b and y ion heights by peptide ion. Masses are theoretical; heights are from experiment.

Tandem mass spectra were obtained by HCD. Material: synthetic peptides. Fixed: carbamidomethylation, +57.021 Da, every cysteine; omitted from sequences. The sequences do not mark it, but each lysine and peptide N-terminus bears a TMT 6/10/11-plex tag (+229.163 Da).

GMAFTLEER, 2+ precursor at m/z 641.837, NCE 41
  175.119 -> 100 = y1
  287.192 -> 24 = b1
  304.162 -> 54 = y2
  418.232 -> 31 = b2
  489.269 -> 54 = b3
  546.288 -> 9 = y4
  636.338 -> 50 = b4
  737.385 -> 41 = b5
  850.469 -> 14 = b6
  979.512 -> 14 = b7
  1108.555 -> 12 = b8

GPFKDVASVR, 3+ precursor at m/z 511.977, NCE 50
  175.119 -> 96 = y1
  274.187 -> 10 = y2
  287.192 -> 39 = b1
  361.219 -> 9 = y3
  384.244 -> 5 = b2
  432.257 -> 16 = y4
  444.789 -> 14 = b4 2+
  502.309 -> 100 = y7 2+
  531.325 -> 75 = y5
  551.837 -> 11 = b6 2+
  587.355 -> 4 = b7 2+
  646.352 -> 13 = y6
  1003.598 -> 2 = b5

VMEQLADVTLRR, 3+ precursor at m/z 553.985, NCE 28
  175.119 -> 25 = y1
  273.180 -> 3 = y4 2+
  322.714 -> 100 = y5 2+
  329.239 -> 8 = b1
  331.220 -> 2 = y2
  380.227 -> 4 = y6 2+
  444.304 -> 1 = y3
  460.279 -> 6 = b2
  472.288 -> 2 = y8 2+
  536.317 -> 10 = y9 2+
  545.352 -> 5 = y4
  589.322 -> 17 = b3
  600.838 -> 2 = y10 2+
  644.420 -> 3 = y5
  666.359 -> 5 = y11 2+
  717.380 -> 21 = b4
  743.418 -> 15 = b11 2+
  759.447 -> 3 = y6
  830.484 -> 6 = y7
  901.501 -> 1 = b6
  1016.528 -> 17 = b7

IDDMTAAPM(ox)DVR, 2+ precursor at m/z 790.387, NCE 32
  175.119 -> 11 = y1
  274.187 -> 100 = y2
  343.254 -> 8 = b1
  458.281 -> 14 = b2
  573.308 -> 31 = b3
  704.340 -> 8 = y6
  805.396 -> 8 = b5
  876.433 -> 17 = b6
  947.471 -> 36 = b7
  1007.465 -> 6 = y9
  1237.519 -> 3 = y11
  1306.586 -> 8 = b10

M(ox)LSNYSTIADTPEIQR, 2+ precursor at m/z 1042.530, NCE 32
  175.119 -> 16 = y1
  303.178 -> 4 = y2
  377.206 -> 14 = b1
  416.262 -> 13 = y3
  490.290 -> 7 = b2
  545.304 -> 2 = y4
  577.322 -> 2 = b3
  642.357 -> 18 = y5
  691.365 -> 5 = b4
  743.405 -> 100 = y6
  854.428 -> 6 = b5
  858.432 -> 6 = y7
  929.469 -> 11 = y8
  1143.600 -> 6 = y10
  1155.592 -> 3 = b8
  1230.632 -> 6 = y11
  1341.656 -> 9 = b10
  1393.696 -> 4 = y12
  1594.771 -> 4 = y14

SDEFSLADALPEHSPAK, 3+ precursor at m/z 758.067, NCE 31
  317.202 -> 2 = b1
  376.276 -> 10 = y1
  384.732 -> 28 = y5 2+
  432.229 -> 7 = b2
  447.313 -> 4 = y2
  449.253 -> 2 = y6 2+
  497.780 -> 90 = y7 2+
  544.366 -> 100 = y3
  554.322 -> 10 = y8 2+
  561.272 -> 6 = b3
  589.840 -> 18 = y9 2+
  631.398 -> 56 = y4
  708.340 -> 12 = b4
  739.414 -> 3 = y12 2+
  768.457 -> 16 = y5
  795.372 -> 22 = b5
  821.402 -> 18 = b13 2+
  864.918 -> 28 = b14 2+
  897.499 -> 7 = y6
  908.456 -> 12 = b6
  920.986 -> 2 = y15 2+
  948.962 -> 1 = b16 2+
  978.499 -> 2 = y16 2+
  979.493 -> 8 = b7
  994.552 -> 63 = y7
  1094.520 -> 37 = b8
  1107.636 -> 2 = y8
  1165.557 -> 46 = b9
  1278.641 -> 54 = b10
  1504.737 -> 7 = b12

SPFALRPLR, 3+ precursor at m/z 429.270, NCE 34
  175.119 -> 72 = y1
  193.132 -> 11 = y3 2+
  271.182 -> 6 = y4 2+
  288.203 -> 5 = y2
  317.202 -> 68 = b1
  327.724 -> 7 = y5 2+
  363.243 -> 4 = y6 2+
  385.256 -> 100 = y3
  414.255 -> 9 = b2
  436.777 -> 5 = y7 2+
  451.276 -> 43 = b6 2+
  485.303 -> 68 = y8 2+
  499.803 -> 10 = b7 2+
  541.357 -> 2 = y4
  556.345 -> 44 = b8 2+
  561.323 -> 74 = b3
  632.361 -> 67 = b4
  725.478 -> 2 = y6
  745.445 -> 8 = b5

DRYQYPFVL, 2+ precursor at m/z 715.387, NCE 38
  132.102 -> 4 = y1
  231.170 -> 12 = y2
  345.197 -> 8 = b1
  396.714 -> 20 = b4 2+
  475.292 -> 6 = y4
  478.245 -> 35 = b5 2+
  501.298 -> 5 = b2
  526.772 -> 100 = b6 2+
  600.306 -> 90 = b7 2+
  638.355 -> 1 = y5
  649.840 -> 19 = b8 2+
  664.362 -> 4 = b3
  792.420 -> 9 = b4
  955.484 -> 14 = b5
  1085.578 -> 3 = y8
  1199.605 -> 12 = b7

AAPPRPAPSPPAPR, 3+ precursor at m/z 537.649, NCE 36
  175.119 -> 38 = y1
  220.634 -> 1 = y4 2+
  269.161 -> 19 = y5 2+
  272.172 -> 11 = y2
  301.207 -> 17 = b1
  343.209 -> 2 = y3
  361.203 -> 9 = y7 2+
  361.729 -> 73 = b5 2+
  372.244 -> 70 = b2
  410.256 -> 2 = b6 2+
  440.262 -> 9 = y4
  445.774 -> 11 = b7 2+
  469.297 -> 10 = b3
  494.301 -> 1 = b8 2+
  537.314 -> 98 = y5
  537.817 -> 55 = b9 2+
  571.825 -> 5 = y11 2+
  586.343 -> 8 = b10 2+
  620.352 -> 25 = y12 2+
  624.346 -> 9 = y6
  634.869 -> 13 = b11 2+
  655.870 -> 21 = y13 2+
  670.388 -> 63 = b12 2+
  718.914 -> 13 = b13 2+
  721.399 -> 58 = y7
  792.436 -> 9 = y8
  889.489 -> 100 = y9
  1074.626 -> 2 = b9

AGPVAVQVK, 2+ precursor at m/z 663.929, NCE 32
  301.207 -> 89 = b1
  358.229 -> 76 = b2
  376.276 -> 100 = y1
  455.282 -> 6 = b3
  475.344 -> 58 = y2
  554.350 -> 42 = b4
  603.403 -> 86 = y3
  625.387 -> 81 = b5
  702.471 -> 67 = y4
  724.456 -> 62 = b6
  773.508 -> 58 = y5
  852.514 -> 71 = b7
  872.577 -> 8 = y6
  951.582 -> 47 = b8
  969.629 -> 59 = y7
  1026.651 -> 85 = y8